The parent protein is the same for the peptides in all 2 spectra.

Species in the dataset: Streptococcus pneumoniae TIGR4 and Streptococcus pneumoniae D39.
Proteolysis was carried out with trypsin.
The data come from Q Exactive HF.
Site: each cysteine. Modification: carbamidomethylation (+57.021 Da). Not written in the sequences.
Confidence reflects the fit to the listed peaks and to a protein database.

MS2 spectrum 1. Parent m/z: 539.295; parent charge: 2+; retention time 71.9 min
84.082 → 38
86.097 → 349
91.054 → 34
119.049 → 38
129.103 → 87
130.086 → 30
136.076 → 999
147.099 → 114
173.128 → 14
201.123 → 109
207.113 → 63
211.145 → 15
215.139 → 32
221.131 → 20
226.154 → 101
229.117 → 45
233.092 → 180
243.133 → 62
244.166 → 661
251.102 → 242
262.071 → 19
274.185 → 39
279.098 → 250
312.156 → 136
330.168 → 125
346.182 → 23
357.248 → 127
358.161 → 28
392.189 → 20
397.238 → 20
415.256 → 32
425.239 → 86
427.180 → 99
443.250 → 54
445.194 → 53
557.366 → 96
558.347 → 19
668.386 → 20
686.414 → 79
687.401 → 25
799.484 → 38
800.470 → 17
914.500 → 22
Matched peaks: 244.166 -> y2, 357.248 -> y3, 557.366 -> y5, 686.414 -> y6, 799.484 -> y7, 279.098 -> b2, 392.189 -> b3, 129.103 -> y1-H2O, 130.086 -> y1-NH3, 226.154 -> y2-H2O, 668.386 -> y6-H2O, 251.102 -> a2, 173.128 -> internal-SI-CO, 201.123 -> internal-SI, 211.145 -> internal-LP, 215.139 -> internal-IE-CO, 229.117 -> internal-DI, 243.133 -> internal-IE, 312.156 -> internal-IES-H2O, 330.168 -> internal-IES, 358.161 -> internal-DIE, 443.250 -> internal-IESI, 445.194 -> internal-DIES, 84.082 -> imm K-NH3, 86.097 -> imm L/I, 136.076 -> imm Y
Top hit: YDIESILPK (99%)

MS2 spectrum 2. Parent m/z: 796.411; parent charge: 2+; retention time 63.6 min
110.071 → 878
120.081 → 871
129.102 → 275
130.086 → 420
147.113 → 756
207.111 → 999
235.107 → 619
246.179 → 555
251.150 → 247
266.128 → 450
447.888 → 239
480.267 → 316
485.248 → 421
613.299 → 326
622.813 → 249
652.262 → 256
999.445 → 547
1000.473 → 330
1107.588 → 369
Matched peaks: 147.113 -> y1, 246.179 -> y2, 622.813 -> y10++, 235.107 -> b2, 485.248 -> b4, 613.299 -> b5, 999.445 -> b8, 129.102 -> y1-H2O, 130.086 -> y1-NH3, 207.111 -> a2, 251.150 -> internal-IH, 110.071 -> imm H, 120.081 -> imm F
Top hit: SFIHQQEEISFVK (99%)

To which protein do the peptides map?
Aspartate--ammonia ligase (asnA, Q04IJ8, Streptococcus pneumoniae).

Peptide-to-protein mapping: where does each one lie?
SFIHQQEEISFVK (4-16), YDIESILPK (155-163).

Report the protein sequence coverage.
7% (22 of 330 residues).